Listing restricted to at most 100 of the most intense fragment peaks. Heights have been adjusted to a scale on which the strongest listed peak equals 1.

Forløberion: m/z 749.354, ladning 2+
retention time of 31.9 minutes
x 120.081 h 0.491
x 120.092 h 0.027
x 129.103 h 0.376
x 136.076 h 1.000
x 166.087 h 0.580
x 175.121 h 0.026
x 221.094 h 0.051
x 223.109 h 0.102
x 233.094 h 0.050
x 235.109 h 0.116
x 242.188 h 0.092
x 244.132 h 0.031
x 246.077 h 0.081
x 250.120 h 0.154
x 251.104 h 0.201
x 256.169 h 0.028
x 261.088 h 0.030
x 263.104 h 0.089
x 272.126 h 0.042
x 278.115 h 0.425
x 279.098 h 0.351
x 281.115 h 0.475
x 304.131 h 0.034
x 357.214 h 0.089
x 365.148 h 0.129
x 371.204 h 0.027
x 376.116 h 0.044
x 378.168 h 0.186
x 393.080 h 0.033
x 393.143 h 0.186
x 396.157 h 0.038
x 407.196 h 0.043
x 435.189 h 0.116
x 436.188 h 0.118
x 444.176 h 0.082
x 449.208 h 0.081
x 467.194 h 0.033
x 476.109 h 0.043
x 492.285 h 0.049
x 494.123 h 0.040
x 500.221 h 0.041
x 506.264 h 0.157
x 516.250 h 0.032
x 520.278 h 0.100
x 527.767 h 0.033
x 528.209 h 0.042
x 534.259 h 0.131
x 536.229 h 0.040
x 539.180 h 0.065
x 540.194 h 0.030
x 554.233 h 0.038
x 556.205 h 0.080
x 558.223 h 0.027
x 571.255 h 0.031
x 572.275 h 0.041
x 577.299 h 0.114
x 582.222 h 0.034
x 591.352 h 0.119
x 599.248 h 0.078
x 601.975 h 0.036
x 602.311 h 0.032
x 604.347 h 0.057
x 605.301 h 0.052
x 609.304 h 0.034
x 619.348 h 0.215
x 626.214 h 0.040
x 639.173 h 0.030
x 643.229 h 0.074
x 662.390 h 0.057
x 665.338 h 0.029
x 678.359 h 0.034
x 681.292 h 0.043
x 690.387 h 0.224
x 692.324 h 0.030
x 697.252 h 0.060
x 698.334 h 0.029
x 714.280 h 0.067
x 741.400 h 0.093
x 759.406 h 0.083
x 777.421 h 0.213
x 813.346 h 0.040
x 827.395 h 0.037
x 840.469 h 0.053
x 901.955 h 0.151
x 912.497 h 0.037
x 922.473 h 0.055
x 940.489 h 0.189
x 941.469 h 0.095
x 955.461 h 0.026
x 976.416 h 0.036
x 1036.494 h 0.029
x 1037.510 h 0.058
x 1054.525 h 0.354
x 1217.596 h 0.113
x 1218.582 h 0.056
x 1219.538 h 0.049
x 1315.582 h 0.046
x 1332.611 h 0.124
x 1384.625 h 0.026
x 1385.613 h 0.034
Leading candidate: IKDYVASYNYDF
Match probability: 99%
Molecular formula: C71H96N14O22; Calculated mass: 1496.6824 Da; Matched intensity: 70%; Bond coverage: 11 of 11; Precursor neutral mass: 1496.693 Da; Order not shown by the fragments: none
Peak identities: imm(F) (120.081); imm(Y) (136.076); y1 (166.087); internal-SY-CO (223.109); internal-SY-H2O (233.094); b2 (242.188); internal-KD (244.132); internal-YN-CO (250.120); internal-SY (251.104); y2-H2O (263.104); internal-YN (278.115); internal-DY (279.098); y2 (281.115); b3 (357.214); internal-SYN (365.148); internal-DYV (378.168); internal-NYD (393.143); internal-KDY (407.196); internal-ASYN (436.188); y3 (444.176); internal-DYVA (449.208); a4 (492.285); internal-KDYV (506.264); b4 (520.278); b9^2 (527.767); internal-SYNY (528.209); internal-YNYD (556.205); y4 (558.223); a5 (591.352); b5-NH3 (602.311); b10^2 (609.304); b5 (619.348); a6 (662.390); b6 (690.387); b7-H2O (759.406); b7 (777.421); b8-H2O (922.473); b8 (940.489); b9-NH3 (1037.510); b9 (1054.525); b10 (1217.596); b11-NH3 (1315.582); b11 (1332.611); y11 (1384.625)

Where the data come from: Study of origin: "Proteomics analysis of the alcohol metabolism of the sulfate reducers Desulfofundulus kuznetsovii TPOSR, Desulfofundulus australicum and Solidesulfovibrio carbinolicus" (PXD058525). Conditions of this sample: material: cells; genotype: wild type; treatment: electron donor: methanol; dose: 20 mM; medium: sulfate basal medium with cobalt and vitamin B12; time: mid-exponential phase. The sample was digested using trypsin. The mass spectrometer used was Orbitrap Exploris 480, with HCD as the fragmentation method.